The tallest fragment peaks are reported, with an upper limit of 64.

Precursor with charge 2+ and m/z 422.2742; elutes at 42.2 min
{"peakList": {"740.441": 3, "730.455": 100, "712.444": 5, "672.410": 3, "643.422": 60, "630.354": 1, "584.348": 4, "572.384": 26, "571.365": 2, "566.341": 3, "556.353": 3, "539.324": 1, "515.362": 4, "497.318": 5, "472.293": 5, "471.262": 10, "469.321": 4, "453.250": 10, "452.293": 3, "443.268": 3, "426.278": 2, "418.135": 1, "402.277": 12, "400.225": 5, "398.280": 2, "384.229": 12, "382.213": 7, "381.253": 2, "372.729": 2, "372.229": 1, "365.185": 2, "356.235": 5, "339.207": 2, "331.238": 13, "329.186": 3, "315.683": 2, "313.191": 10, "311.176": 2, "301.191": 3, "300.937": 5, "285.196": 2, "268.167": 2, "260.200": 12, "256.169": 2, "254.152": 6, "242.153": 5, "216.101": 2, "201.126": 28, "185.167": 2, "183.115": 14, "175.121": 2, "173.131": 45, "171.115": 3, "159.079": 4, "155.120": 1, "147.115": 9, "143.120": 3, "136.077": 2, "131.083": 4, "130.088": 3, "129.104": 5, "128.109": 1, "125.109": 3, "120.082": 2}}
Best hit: ISAGLAALK
Probability correct: 0.99
Other contenders: -
PTMs: none
Elemental formula: C38H70N10O11
Error: +13.4 ppm
Peak labels: y1-H2O+ 129.104, y1-NH3+ 130.088, int. SA-CO 131.083, int. GL-CO 143.120, y1+ 147.115, int. SA 159.079, int. GL 171.115, a2+ 173.131, b2-H2O+ 183.115, b2+ 201.126, int. SAG 216.101, int. AGL 242.153, b3-H2O+ 254.152, int. LAA 256.169, y2+ 260.200, a4+ 301.191, b4-H2O+ 311.176, int. AGLA 313.191, b4+ 329.186, y3+ 331.238, y4+ 402.277, y5+ 515.362, a7+ 556.353, b7-H2O+ 566.341, y6+ 572.384, b7+ 584.348, y7+ 643.422, y8-H2O+ 712.444, y8+ 730.455

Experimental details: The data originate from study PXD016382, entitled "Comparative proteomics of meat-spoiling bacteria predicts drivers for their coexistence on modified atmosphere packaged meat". The sample: material: bacterial cells; medium: meat simulation medium; time: exponential growth phase. The proteins were cleaved with trypsin. These are HCD spectra acquired on Q Exactive HF-X.